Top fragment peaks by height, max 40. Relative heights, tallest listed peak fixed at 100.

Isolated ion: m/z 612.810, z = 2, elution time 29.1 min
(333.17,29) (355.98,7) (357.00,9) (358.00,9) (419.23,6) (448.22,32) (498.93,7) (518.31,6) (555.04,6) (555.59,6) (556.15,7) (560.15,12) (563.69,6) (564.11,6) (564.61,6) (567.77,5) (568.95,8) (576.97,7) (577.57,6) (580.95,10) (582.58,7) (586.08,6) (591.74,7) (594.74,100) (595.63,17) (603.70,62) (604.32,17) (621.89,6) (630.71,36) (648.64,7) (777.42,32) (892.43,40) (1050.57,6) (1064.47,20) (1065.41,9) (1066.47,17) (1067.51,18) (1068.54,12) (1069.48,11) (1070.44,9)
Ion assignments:
603.70: precursor-H2O++
892.43: b6
777.42: b5
448.22: y4
333.17: y3
518.31: b2
1050.57: b8
419.23: b1
Shortlist: {"[TMTpro]-NVSGDDSAR": 0.99}
Molecular formula: C42[13C]7H82N14[15N]2O20
Monoisotopic mass: 1223.6067 Da
Intensity explained: 34%
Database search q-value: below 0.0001
Protein match: Deferrochelatase (KY5_2274, A0A291Q6R2)
Protein's organism: Streptomyces formicae
Observed mass: 1223.605 Da

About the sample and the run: The sample was obtained from Streptomyces formicae. Digestion protease: trypsin. Spectra were acquired by CID fragmentation; the instrument was Orbitrap Eclipse. Fragment masses are of low resolution, good to about 0.5 m/z.